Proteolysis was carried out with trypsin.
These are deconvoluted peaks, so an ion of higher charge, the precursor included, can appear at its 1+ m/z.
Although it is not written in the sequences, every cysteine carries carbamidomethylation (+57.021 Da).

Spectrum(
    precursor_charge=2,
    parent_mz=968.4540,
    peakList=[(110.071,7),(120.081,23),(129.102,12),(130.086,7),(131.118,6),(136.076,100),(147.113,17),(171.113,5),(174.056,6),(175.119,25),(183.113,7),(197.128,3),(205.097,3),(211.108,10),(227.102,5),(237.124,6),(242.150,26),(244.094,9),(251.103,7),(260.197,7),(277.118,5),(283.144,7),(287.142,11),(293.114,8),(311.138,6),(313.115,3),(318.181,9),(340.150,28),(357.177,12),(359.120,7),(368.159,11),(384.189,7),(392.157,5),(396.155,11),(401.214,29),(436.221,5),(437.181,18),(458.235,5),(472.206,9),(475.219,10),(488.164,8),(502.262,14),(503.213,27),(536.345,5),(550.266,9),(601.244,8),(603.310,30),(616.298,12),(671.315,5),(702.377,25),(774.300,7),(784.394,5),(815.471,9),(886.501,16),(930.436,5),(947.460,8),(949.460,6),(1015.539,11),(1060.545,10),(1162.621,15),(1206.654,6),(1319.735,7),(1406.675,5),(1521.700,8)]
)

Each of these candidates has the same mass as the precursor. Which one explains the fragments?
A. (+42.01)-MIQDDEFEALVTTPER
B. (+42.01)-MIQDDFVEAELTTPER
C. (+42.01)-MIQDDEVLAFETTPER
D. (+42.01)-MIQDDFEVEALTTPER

Chosen: A ((+42.01)-MIQDDEFEALVTTPER). Match counts for b and y ions: 14 for A, 8 for B, 10 for C and 9 for D.

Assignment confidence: confident
Fragment ions:
| m/z | ion |
|---|---|
| 120.08 | imm(F) |
| 174.06 | b1 |
| 175.12 | y1 |
| 287.14 | b2 |
| 357.18 | int(IQD) |
| 359.12 | int(QDD) |
| 384.19 | y3-NH3 |
| 401.21 | y3 |
| 472.21 | int(IQDD) |
| 488.16 | int(QDDE) |
| 502.26 | y4 |
| 603.31 | y5 |
| 702.38 | y6 |
| 774.30 | b6 |
| 815.47 | y7 |
| 886.50 | y8 |
| 1015.54 | y9 |
| 1162.62 | y10 |
| 1406.68 | y12 |
| 1521.70 | y13 |